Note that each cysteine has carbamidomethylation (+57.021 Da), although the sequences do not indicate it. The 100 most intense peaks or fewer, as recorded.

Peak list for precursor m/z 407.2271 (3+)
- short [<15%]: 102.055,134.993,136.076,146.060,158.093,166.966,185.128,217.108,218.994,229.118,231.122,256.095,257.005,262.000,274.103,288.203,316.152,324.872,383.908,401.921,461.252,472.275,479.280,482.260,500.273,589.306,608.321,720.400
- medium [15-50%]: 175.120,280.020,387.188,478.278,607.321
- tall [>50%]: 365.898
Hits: {"EKEILFTPSR": "90%"}
Formula: C55H90N14O17
Theoretical neutral mass: 1218.6608 Da
Error: -1.1 ppm
Share of listed intensity explained: 29%
Bond coverage: 4 of 9
Organism: Mus musculus
Order not fixed by the main ion series: E1-E3, F6-S9
Marked peaks: 175.12 is y1 +R | 607.32 is y5 | 720.40 is y6 +L | 387.19 is b3 +EKE | 500.27 is b4 +I | 158.09 is y1-NH3 | 589.31 is y5-H2O | 482.26 is b4-H2O | 102.06 is a1 | 472.28 is a4 | 608.32 is y5 13C

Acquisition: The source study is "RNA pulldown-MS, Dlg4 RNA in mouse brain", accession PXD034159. The biological source of the sample is Mus musculus. The digest was prepared with trypsin. The instrument was Q Exactive HF.